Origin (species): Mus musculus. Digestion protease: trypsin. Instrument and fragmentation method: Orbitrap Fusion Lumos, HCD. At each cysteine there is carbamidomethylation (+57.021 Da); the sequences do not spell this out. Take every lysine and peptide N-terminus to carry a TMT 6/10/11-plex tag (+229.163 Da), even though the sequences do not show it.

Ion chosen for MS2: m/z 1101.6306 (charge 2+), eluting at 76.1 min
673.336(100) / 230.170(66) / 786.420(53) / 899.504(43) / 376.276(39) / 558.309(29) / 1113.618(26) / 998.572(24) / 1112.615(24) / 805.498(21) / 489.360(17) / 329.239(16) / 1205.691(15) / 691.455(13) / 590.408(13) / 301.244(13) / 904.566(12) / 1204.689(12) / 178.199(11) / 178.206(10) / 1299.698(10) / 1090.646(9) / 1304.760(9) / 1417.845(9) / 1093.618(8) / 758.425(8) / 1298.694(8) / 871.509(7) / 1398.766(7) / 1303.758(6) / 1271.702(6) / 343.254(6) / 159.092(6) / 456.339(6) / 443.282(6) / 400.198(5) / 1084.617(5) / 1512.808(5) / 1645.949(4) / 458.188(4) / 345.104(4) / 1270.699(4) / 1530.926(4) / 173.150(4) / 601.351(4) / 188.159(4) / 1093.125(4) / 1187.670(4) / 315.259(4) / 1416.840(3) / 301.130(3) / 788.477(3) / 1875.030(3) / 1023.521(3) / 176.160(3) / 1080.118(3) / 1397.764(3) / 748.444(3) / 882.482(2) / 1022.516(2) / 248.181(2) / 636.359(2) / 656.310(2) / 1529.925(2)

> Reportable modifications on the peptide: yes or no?
No, nothing to report.

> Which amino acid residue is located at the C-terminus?
K, that is, lysine.

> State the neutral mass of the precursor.
(m/z − 1.00728) × 2 = 2201.247 Da.

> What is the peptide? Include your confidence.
{"VNDDIIVNWVNTTLK": 0.99}

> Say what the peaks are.
b4 at 673.336, intact tag at 230.170, b5 at 786.420, b6 at 899.504, y1 at 376.276, b3 at 558.309, b8 isotope at 1113.618, b7 at 998.572, b8 at 1112.615, y5 at 805.498, y2 at 489.360, b1 at 329.239, y8 isotope at 1205.691, y4 at 691.455, y3 at 590.408, a1 at 301.244, y6 at 904.566, y8 at 1204.689, b9 isotope at 1299.698, y7 at 1090.646, y9 isotope at 1304.760, parent-17^2 isotope at 1093.618, a5 at 758.425, b9 at 1298.694, a6 at 871.509, y9 at 1303.758, a9 isotope at 1271.702, Imm-W at 159.092, b2 at 443.282, internal VNW at 400.198, a8 at 1084.617, internal NDDI at 458.188, internal NDD at 345.104, a9 at 1270.699, y11 isotope at 1530.926, parent-17^2 at 1093.125, y8-17 at 1187.670, y10 at 1416.840, internal NW at 301.130, y5-17 at 788.477, b10 at 1397.764, b6-17 at 882.482, b4-17 at 656.310, y11 at 1529.925

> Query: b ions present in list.
b1, b2, b3, b4, b5, b6, b7, b8, b9 and b10.

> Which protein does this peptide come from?
Plastin-2 (Lcp1, Q61233), residues 516 to 530.